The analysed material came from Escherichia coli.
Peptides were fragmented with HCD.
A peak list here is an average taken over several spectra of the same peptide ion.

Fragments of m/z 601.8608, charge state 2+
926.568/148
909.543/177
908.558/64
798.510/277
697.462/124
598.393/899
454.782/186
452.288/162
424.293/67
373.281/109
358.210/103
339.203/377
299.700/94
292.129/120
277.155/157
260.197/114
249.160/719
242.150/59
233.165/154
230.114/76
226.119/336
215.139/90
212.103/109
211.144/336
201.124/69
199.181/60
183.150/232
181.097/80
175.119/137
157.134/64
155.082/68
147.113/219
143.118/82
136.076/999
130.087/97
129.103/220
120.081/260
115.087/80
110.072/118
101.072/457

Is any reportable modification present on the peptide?
Nope.

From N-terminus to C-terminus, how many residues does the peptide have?
10 residues long.

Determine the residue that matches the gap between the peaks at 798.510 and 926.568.
Observed difference: 128.058. Matching residue: glutamine (Q). Residue mass: 128.059.

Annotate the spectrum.
101.072 [Imm-Q]; 129.103 [y(1)-H2O]; 130.087 [y(1)-NH3]; 136.076 [Imm-Y]; 147.113 [y(1)]; 201.124 [TV internal]; 212.103 [QT-H2O internal]; 226.119 [PQ internal]; 230.114 [QT internal]; 242.150 [QL internal]; 249.160 [a(2)]; 260.197 [y(2)]; 277.155 [b(2)]; 292.129 [YQ internal]; 299.700 [y(5)++]; 339.203 [PQL internal]; 373.281 [y(3)]; 452.288 [PQLI internal]; 454.782 [y(8)-H2O++]; 598.393 [y(5)]; 697.462 [y(6)]; 798.510 [y(7)]; 908.558 [y(8)-H2O]; 909.543 [y(8)-NH3]; 926.568 [y(8)]

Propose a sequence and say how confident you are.
LYQTVPQLIK - very strong

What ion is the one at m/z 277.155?
The m/z 277.155 peak is b(2), meaning the first 2 residues (LY), charge 1+.

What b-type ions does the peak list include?
b2.